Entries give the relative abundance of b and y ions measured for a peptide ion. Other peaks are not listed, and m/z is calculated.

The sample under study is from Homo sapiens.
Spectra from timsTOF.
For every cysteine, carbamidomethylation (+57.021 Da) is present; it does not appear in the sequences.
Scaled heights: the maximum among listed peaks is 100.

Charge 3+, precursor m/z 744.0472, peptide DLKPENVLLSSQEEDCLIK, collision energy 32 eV
	260.197/72 (y2)
	357.213/33 (b3)
	373.281/41 (y3)
	398.714/66 (b7++)
	455.256/33 (b8++)
	511.798/92 (b9++)
	517.745/86 (y8++)
	533.312/22 (y4)
	555.314/49 (b10++)
	561.261/24 (y9++)
	598.830/21 (b11++)
	604.777/37 (y10++)
	648.339/40 (y5)
	661.319/26 (y11++)
	662.859/41 (b12++)
	697.352/17 (b6)
	717.861/30 (y12++)
	727.380/48 (b13++)
	777.381/20 (y6)
	796.420/100 (b7)
	849.415/29 (b15++)
	906.424/45 (y7)
	909.504/43 (b8)
	929.430/24 (b16++)
	937.464/22 (y16++)
	985.972/35 (b17++)
	1001.512/25 (y17++)
	1022.588/29 (b9)
	1034.482/17 (y8)
	1042.514/40 (b18++)
	1109.620/23 (b10)
	1121.514/17 (y9)
	1196.652/15 (b11)
	1208.546/25 (y10)
	1321.630/15 (y11)

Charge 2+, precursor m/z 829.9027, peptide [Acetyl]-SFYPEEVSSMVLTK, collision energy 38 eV
	248.160/26 (y2)
	277.118/25 (b2)
	361.245/31 (y3)
	440.182/100 (b3)
	460.313/25 (y4)
	537.234/34 (b4)
	591.353/14 (y5)
	666.277/20 (b5)
	678.385/28 (y6)
	765.417/55 (y7)
	795.320/8 (b6)
	864.486/19 (y8)
	894.388/20 (b7)
	981.420/15 (b8)
	993.529/15 (y9)
	1122.571/10 (y10)
	1219.624/53 (y11)
	1382.687/26 (y12)

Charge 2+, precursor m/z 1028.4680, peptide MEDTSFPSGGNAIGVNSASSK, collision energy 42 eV
	321.177/36 (y3)
	593.289/53 (y6)
	711.265/46 (b6)
	749.379/52 (y8)
	933.500/57 (y10)
	1161.586/34 (y13)
	1248.618/42 (y14)
	1345.671/100 (y15)

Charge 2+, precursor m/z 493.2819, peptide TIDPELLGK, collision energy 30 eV
	204.134/5 (y2)
	215.139/6 (b2)
	317.218/10 (y3)
	330.166/6 (b3)
	427.219/8 (b4)
	430.302/9 (y4)
	556.261/3 (b5)
	559.345/3 (y5)
	656.398/100 (y6)
	669.345/4 (b6)
	771.425/84 (y7)
	782.429/4 (b7)
	839.451/2 (b8)
	884.509/6 (y8)

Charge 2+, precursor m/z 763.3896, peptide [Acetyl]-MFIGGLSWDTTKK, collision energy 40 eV
	321.127/100 (b2)
	376.255/13 (y3)
	434.211/22 (b3)
	477.303/19 (y4)
	491.232/19 (b4)
	548.254/11 (b5)
	592.330/20 (y5)
	661.338/16 (b6)
	748.370/15 (b7)
	778.409/12 (y6)
	865.441/71 (y7)
	978.525/10 (y8)
	1035.547/10 (y9)
	1049.476/6 (b9)
	1092.568/28 (y10)
	1150.524/7 (b10)
	1205.652/9 (y11)
	1352.721/6 (y12)

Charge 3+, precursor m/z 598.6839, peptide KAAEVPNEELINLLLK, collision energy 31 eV
	373.281/100 (y3)
	486.365/45 (y4)
	499.287/67 (b5)
	600.408/52 (y5)
	648.382/89 (y11++)
	710.383/79 (b7)
	713.492/39 (y6)
	762.438/74 (y13++)
	826.576/58 (y7)
	839.426/30 (b8)

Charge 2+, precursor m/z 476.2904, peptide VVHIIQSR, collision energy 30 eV
	262.151/12 (y2)
	336.203/31 (b3)
	390.210/27 (y3)
	449.287/15 (b4)
	503.294/66 (y4)
	562.371/5 (b5)
	616.378/100 (y5)
	753.437/43 (y6)
	852.505/6 (y7)

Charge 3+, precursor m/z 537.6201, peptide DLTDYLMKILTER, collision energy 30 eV
	330.166/67 (b3)
	405.209/90 (y3)
	518.293/53 (y4)
	547.284/26 (b9++)
	583.834/95 (y9++)
	631.377/100 (y5)
	691.871/83 (y11++)
	759.472/59 (y6)
	890.513/36 (y7)
	1003.597/45 (y8)

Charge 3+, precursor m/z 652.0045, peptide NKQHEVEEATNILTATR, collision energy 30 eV
	448.251/27 (y4)
	561.336/83 (y5)
	637.305/91 (b5)
	640.797/97 (b11++)
	697.339/100 (b12++)
	736.374/95 (b6)
	994.459/34 (b8)
	1089.590/62 (y10)
	1166.544/27 (b10)
	1218.632/32 (y11)
	1280.587/62 (b11)

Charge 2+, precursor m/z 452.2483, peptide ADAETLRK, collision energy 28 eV
	258.108/25 (b3)
	303.214/9 (y2)
	387.151/12 (b4)
	416.298/44 (y3)
	517.346/100 (y4)
	646.388/52 (y5)
	717.425/100 (y6)
	757.384/6 (b7)
	832.452/28 (y7)

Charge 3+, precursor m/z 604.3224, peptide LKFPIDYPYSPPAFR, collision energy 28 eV
	294.169/100 (y5++)
	467.743/86 (y8++)
	487.771/81 (b8++)
	490.277/68 (y4)
	587.330/88 (y5)
	612.819/71 (b10++)
	661.345/86 (b11++)
	674.362/96 (y6)
	711.856/68 (y12++)
	714.419/69 (b6)
	785.390/71 (y13++)
	837.425/54 (y7)
	877.482/40 (b7)
	934.478/60 (y8)
	974.535/50 (b8)
	1137.598/77 (b9)

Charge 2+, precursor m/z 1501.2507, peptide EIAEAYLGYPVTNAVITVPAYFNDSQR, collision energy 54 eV
	514.251/50 (b5)
	619.279/28 (y5)
	677.314/97 (b6)
	766.348/38 (y6)
	847.420/59 (b8)
	929.411/39 (y7)
	1000.448/65 (y8)
	1010.483/34 (b9)
	1097.501/44 (y9)
	1196.569/41 (y10)
	1297.617/63 (y11)
	1307.652/100 (b12)
	1410.701/37 (y12)
	1492.732/46 (b14)
	1694.850/15 (y15)

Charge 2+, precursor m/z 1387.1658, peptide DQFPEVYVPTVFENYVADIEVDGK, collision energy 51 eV
	391.161/100 (b3)
	547.272/55 (y5)
	617.257/30 (b5)
	660.356/42 (y6)
	716.325/83 (b6)
	775.383/68 (y7)
	846.420/57 (y8)
	879.388/61 (b7)
	978.457/68 (b8)
	1498.706/33 (y13)
	1698.822/39 (y15)